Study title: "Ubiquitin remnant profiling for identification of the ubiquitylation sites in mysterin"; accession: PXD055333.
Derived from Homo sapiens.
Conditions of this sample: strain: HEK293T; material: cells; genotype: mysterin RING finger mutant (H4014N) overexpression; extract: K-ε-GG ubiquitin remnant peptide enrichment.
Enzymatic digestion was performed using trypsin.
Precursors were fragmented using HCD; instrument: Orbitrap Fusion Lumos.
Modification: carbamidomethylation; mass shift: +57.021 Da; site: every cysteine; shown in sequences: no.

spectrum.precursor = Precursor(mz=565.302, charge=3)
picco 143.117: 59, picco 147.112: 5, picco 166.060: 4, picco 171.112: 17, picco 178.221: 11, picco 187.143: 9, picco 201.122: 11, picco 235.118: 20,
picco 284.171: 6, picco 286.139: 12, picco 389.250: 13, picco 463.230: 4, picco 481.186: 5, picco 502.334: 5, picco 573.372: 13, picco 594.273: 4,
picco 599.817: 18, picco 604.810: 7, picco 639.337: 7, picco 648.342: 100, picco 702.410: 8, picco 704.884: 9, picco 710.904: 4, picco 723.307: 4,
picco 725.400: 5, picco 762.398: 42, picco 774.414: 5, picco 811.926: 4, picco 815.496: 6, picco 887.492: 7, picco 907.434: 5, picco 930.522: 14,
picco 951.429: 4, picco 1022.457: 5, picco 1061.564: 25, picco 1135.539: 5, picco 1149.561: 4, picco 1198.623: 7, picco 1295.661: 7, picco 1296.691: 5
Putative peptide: AVDIPHMDIEALK[+114.0429]K
Chance of being right: 95%
Alternatives: none close
PTMs: a diglycine remnant of ubiquitin on K13
Molecular formula: C74H124N20O23S
Monoisotopic mass: 1692.8869 Da
Matched intensity: 81%
Protein: Large ribosomal subunit protein uL1 (RPL10A, P62906)
Protein's organism: Homo sapiens
Measured neutral mass: 1692.884 Da
Residues whose order the peaks leave open: none
Interpreted peaks: 143.12 a2 | 147.11 y1 | 171.11 b2 | 235.12 internal-PH | 286.14 b3 | 389.25 y2 | 463.23 internal-DIPH | 481.19 internal-PHMD | 502.33 y3 | 573.37 y4 | 594.27 internal-PHMDI | 599.82 y9++ | 639.34 y10-H2O++ | 648.34 y10++ | 702.41 y5 | 704.88 y11++ | 723.31 internal-PHMDIE | 762.40 y12++ | 811.93 y13++ | 815.50 y6 | 930.52 y7 | 1061.56 y8 | 1198.62 y9 | 1295.66 y10